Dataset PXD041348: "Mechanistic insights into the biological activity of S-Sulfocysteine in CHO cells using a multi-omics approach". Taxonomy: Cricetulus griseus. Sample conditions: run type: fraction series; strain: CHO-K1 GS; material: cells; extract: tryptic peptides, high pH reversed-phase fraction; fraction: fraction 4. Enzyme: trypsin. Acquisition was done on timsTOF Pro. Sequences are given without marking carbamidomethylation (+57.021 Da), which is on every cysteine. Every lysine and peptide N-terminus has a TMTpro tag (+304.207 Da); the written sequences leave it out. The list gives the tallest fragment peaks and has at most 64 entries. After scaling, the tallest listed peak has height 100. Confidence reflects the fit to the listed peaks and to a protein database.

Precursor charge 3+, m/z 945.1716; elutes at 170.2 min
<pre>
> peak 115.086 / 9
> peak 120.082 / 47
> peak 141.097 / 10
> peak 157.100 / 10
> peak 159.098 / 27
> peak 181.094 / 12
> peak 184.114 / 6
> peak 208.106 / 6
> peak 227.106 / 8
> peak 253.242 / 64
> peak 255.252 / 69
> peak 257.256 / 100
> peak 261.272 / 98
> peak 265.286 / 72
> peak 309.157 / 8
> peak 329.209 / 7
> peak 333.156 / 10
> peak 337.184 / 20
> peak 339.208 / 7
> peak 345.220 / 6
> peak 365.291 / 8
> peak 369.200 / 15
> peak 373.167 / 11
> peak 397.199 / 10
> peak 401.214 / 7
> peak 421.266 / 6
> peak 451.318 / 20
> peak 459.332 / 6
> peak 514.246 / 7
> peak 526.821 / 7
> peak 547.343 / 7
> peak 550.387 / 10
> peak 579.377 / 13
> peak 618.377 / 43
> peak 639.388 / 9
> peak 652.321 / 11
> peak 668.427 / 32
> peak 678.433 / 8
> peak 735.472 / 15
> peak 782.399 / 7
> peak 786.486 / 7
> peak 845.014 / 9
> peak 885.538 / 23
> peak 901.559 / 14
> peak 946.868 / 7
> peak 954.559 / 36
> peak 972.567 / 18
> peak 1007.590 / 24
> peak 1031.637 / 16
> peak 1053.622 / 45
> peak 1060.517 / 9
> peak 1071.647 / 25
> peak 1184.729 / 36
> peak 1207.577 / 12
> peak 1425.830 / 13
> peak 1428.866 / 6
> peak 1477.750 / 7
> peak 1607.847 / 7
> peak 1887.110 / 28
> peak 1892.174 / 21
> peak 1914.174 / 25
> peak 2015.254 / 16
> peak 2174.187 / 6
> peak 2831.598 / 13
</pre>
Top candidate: MDTPIESFPTAFAISWGQVK
Confidence: 0.60
Not ruled out: none found
Measured neutral mass: 2832.493 Da
Fragment assignments: 451.318 is y1 | 550.387 is y2 | 735.472 is y4 | 652.321 is b3 | 1060.517 is b7-H2O | 1207.577 is b8-H2O | 120.082 is imm. F